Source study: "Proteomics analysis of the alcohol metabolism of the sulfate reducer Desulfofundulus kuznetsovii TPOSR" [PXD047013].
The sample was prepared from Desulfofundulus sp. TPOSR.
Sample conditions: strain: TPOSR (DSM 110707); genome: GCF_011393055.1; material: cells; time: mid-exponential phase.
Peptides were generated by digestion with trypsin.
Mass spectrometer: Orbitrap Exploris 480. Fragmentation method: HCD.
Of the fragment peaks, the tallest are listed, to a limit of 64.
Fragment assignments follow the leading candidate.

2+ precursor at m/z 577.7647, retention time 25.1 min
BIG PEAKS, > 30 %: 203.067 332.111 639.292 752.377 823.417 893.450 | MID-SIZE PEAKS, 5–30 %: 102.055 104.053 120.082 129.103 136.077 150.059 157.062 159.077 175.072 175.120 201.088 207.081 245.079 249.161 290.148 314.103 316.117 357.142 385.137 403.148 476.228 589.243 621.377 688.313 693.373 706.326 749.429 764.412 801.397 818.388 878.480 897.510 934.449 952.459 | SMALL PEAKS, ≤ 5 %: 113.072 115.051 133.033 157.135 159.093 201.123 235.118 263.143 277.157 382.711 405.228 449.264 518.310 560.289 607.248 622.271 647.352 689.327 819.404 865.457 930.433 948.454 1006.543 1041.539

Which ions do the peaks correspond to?
y4 (639.292), y5 (752.377), b2 (203.067), y6 (823.417), b3 (332.111), b4 (403.148), y3 (476.228), y1 (175.120), y7 (952.459), a2 (175.072), imm E (102.055), imm Y (136.077), internal EA (201.088), internal IY-CO (249.161), internal DEA (316.117), b4-H2O (385.137), y2 (290.148), internal DE (245.079), y7-H2O (934.449), b3-H2O (314.103), internal IY (277.157), y4-NH3 (622.271), imm W (159.093)

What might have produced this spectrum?
SDEAIYWDR (very strong, 99%)